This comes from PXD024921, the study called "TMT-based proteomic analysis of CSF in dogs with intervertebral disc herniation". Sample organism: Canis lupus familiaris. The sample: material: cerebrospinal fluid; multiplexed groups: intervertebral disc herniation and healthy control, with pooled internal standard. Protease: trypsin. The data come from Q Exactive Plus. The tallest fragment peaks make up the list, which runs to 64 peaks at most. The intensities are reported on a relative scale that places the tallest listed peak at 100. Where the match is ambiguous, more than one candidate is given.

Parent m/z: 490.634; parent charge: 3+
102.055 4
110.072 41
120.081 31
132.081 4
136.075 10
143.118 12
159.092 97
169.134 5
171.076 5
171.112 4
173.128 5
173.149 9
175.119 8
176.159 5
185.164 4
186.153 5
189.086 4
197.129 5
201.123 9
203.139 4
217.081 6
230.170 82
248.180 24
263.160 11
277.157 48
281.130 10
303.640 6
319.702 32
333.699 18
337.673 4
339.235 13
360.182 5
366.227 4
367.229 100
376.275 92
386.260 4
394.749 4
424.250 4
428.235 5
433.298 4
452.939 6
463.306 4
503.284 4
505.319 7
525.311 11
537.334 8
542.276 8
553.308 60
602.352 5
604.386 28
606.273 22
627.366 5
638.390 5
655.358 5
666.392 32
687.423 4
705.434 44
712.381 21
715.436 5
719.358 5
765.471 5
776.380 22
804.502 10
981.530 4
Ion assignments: 376.275 (y1+ +K(+229.16)), 604.386 (y3+ +DI), 705.434 (y4+ +T), 804.502 (y5+ +V), 367.229 (b1+ +(+229.16)-H), 553.308 (b2+ +W), 277.157 (b2++), 666.392 (b3+ +L), 333.699 (b3++), 981.530 (b6+ +VTD), 687.423 (y4-H2O+), 339.235 (a1+), 525.311 (a2+), 638.390 (a3+), 173.128 (internal-VT-CO), 189.086 (internal-TD-CO), 201.123 (internal-VT), 217.081 (internal-TD), 110.072 (immonium H), 159.092 (immonium W), 230.170 (cleaved tag)
Sequence: (+229.16)-HWLVTDIK(+229.16)
Confidence: 99%
Monoisotopic mass: 1468.8808 Da
Bonds covered: 7 of 7
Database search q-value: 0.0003
Precursor neutral mass: 1468.880 Da
Residues whose order the peaks leave open: none